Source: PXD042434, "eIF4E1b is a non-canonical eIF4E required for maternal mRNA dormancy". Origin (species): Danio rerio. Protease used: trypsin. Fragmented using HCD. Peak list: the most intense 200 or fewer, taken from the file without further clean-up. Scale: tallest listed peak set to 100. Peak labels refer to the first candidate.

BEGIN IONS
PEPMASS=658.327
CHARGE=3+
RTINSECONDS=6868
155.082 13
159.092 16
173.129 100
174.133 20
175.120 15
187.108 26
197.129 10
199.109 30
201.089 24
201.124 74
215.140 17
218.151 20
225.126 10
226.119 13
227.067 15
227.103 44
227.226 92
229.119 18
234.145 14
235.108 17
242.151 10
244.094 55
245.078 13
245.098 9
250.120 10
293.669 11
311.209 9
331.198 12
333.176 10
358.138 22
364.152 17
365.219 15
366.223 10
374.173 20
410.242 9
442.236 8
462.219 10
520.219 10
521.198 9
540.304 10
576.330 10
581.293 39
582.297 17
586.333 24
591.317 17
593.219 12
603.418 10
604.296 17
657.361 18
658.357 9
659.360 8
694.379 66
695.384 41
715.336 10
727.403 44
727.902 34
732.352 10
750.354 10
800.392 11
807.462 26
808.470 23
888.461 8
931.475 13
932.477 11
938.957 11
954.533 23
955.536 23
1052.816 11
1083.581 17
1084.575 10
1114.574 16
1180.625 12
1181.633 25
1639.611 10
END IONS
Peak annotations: 218.151 y2 +AK | 365.219 y3 +F | 581.293 y5 +TD | 694.379 y6 +L | 807.462 y7 +L | 954.533 y8 +F | 1083.581 y9 +E | 1180.625 y10 +P | 201.124 b2 +SL | 462.219 b5 +SSS | 173.129 a2 | 364.152 TDF internal | 374.173 PEF internal | 174.133 a2+i | 582.297 y5+i | 695.384 y6+i | 808.470 y7+i | 955.536 y8+i | 1084.575 y9+i
Top hit: SLSSSMAEPEFLLTDFAK, probability 99%
Modified residues: none | Chemical formula: C88H137N19O30S | Theoretical neutral mass: 1971.9499 Da | Matched intensity: 38% | Bonds covered: 10 of 17 | Source protein: E1 ubiquitin-activating enzyme (uba1, A0A8M2B975) | Protein positions: 305-322 | Taxon: Danio rerio | Observed mass: 1971.959 Da | Stretches of unproven order: S1-L2, M6-E8, T14-D15, A17-K18